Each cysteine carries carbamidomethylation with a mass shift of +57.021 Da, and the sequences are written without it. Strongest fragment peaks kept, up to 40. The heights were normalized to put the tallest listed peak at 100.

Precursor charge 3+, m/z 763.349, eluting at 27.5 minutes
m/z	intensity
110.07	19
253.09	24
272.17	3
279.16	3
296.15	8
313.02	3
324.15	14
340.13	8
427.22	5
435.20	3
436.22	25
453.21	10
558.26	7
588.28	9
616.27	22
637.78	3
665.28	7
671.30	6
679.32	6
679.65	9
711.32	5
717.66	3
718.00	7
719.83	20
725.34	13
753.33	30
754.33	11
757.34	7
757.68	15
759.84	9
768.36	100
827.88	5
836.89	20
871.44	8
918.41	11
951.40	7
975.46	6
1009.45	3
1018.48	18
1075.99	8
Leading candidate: HDSLYHPPPEEDQGEERPR
Conf.: confident, 99%
Chemical formula: C97H142N30O35 | Theoretical neutral mass: 2287.0254 Da | Share of listed intensity explained: 86% | Protein: Proline-rich acidic protein 1 (PRAP1, Q96NZ9) | Measured neutral mass: 2287.025 Da | Order not fixed by the main ion series: P9-E10, E11-D12, Q13-E15, E16-R17, P18-R19
Peak identities:
110.07: Imm-H
253.09: b2+
272.17: y2+
279.16: y4++
340.13: b3+
427.22: y7-H2O++
435.20: b4-H2O+
436.22: y7++
453.21: b4+
558.26: y9++
588.28: a5+
616.27: b5+
665.28: int. PPPEED
671.30: y11++
679.32: y17+++
711.32: y12-NH3++
717.66: y18+++
719.83: y12++
725.34: a6+
753.33: b6+
757.34: p-H2O+++
757.68: p-NH3+++
759.84: y13-NH3++
768.36: y13++
827.88: y14-H2O++
836.89: y14++
871.44: y7+
918.41: y15++
1018.48: y17++
1075.99: y18++

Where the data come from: Species sampled: Homo sapiens. Precursors were fragmented using HCD.